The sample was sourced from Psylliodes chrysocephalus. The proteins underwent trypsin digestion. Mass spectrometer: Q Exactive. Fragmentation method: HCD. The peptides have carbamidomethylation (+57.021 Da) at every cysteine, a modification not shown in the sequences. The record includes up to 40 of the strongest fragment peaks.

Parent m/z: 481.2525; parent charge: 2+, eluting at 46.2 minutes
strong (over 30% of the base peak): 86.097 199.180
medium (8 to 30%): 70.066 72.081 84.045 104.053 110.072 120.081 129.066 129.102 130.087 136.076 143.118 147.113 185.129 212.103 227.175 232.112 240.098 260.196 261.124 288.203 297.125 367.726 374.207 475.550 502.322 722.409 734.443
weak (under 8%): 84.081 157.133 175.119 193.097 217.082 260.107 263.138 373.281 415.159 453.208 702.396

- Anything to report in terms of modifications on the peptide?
  Yes. Present: cyclisation to pyroglutamate on the N-terminus.

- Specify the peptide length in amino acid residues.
  8 residues in total.

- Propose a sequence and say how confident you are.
  (-17.03)-QQGYELLK, 0.99

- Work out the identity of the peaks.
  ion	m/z
a1	84.045
immonium K-NH3	84.081
immonium L/I	86.097
y1-H2O	129.102
y1-NH3	130.087
immonium Y	136.076
y1	147.113
LL-CO internal	199.180
a2	212.103
LL internal	227.175
b2	240.098
y2	260.196
y3	373.281
y4	502.322
y6	722.409

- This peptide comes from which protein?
  Proteasome subunit beta (PSYICH_LOCUS4045, A0A9P0CL60), residues 154 to 161.

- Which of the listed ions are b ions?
  b2.